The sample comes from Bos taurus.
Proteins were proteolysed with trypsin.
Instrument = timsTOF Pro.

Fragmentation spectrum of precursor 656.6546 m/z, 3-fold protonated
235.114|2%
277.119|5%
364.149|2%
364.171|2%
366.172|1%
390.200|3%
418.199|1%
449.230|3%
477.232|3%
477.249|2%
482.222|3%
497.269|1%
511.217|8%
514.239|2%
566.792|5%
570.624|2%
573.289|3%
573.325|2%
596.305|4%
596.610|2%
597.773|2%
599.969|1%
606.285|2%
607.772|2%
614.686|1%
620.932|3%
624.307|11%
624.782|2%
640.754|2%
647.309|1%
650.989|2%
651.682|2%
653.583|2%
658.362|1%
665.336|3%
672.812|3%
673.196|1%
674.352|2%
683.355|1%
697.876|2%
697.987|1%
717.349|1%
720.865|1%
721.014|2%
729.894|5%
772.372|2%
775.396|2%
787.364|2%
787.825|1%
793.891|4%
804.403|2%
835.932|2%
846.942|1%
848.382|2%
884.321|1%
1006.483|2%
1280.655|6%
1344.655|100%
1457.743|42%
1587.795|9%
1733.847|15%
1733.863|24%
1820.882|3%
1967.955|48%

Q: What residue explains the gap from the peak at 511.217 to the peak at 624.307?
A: Between the peaks lies a gap of 113.090, matching leucine or isoleucine (L/I), for which the residue mass is 113.084.

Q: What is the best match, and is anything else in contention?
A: FSFELPDGKVQM[Oxidation]PTAER
Estimated probability: 99%

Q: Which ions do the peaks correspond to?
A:
mz,ion
277.12,internal FE
364.15,internal SFE
364.17,b3-H2O
390.20,internal FEL
477.23,internal SFEL
497.27,internal PDGKV
511.22,b4
566.79,y10++
573.29,y5
596.31,a5
606.29,b5-H2O
624.31,b5
650.99,precursor-NH3+++
720.87,y13-NH3++
793.89,y14++
848.38,y7
1280.66,y12-CH4SO
1344.66,y12
1457.74,y13
1733.85,y15
1820.88,y16
1967.96,precursor

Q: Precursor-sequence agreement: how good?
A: Since the calculated m/z is 656.6559, the error works out to -2.0 ppm.

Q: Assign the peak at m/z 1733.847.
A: The m/z 1733.847 peak is y15, meaning the last 15 residues (FELPDGKVQMPTAER), charge 1+.

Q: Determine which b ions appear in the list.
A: b4 and b5.